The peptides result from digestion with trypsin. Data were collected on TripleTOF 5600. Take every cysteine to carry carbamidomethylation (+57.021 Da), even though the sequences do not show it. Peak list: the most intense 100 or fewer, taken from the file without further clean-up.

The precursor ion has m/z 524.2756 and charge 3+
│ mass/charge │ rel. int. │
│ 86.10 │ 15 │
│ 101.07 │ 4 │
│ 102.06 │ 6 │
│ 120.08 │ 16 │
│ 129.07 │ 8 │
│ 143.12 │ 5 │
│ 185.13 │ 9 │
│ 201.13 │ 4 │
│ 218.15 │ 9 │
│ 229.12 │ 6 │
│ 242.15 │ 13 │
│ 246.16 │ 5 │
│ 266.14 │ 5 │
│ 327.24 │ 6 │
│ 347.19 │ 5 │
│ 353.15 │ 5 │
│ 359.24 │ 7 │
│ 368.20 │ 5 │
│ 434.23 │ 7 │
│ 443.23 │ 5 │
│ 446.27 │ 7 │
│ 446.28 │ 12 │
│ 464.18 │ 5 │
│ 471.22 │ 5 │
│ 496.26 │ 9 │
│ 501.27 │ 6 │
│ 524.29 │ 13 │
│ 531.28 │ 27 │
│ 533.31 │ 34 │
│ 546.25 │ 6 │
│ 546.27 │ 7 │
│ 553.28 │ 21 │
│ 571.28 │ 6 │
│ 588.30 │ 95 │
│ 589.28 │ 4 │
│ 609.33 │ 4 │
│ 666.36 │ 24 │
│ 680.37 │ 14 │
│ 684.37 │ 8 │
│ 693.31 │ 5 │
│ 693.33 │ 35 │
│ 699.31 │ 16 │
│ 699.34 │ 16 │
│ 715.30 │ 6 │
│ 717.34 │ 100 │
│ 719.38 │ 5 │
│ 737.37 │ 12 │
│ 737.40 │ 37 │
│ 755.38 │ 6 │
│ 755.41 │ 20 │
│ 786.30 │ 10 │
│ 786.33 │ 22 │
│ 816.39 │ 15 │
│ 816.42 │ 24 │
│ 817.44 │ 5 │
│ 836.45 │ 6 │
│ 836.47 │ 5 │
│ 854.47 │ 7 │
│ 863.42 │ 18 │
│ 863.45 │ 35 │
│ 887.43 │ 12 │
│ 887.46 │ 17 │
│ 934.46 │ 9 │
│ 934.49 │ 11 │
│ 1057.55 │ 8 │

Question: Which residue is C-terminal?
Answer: Lysine (K).

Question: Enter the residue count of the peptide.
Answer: 18 residues.

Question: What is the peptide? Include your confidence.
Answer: GAGTGGLGLAVEGPSEAK
Match confidence: almost certain

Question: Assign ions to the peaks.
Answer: 86.10 = imm(L/I), 129.07 = b2, 185.13 = internal LA, 201.13 = y2-NH3, 218.15 = y2, 242.15 = internal GLA, 266.14 = y5^2, 347.19 = y3, 434.23 = y4, 496.26 = b7-H2O, 531.28 = y5, 553.28 = b8-H2O, 571.28 = b8, 588.30 = y6, 666.36 = b9-H2O, 684.37 = b9, 699.34 = y7-H2O, 717.34 = y7, 737.40 = b10-H2O, 755.41 = b10, 816.42 = y8, 836.47 = b11-H2O, 854.47 = b11, 887.46 = y9, 1057.55 = y11

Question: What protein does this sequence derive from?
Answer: Filamin-A (FLNA, P21333), residues 1382 to 1399.

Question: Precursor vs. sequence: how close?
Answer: Since the calculated m/z is 524.2739, the error works out to +3.3 ppm.

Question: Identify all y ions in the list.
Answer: y2, y3, y4, y5, y6, y7, y8, y9 and y11.

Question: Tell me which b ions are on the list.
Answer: b2, b8, b9, b10 and b11.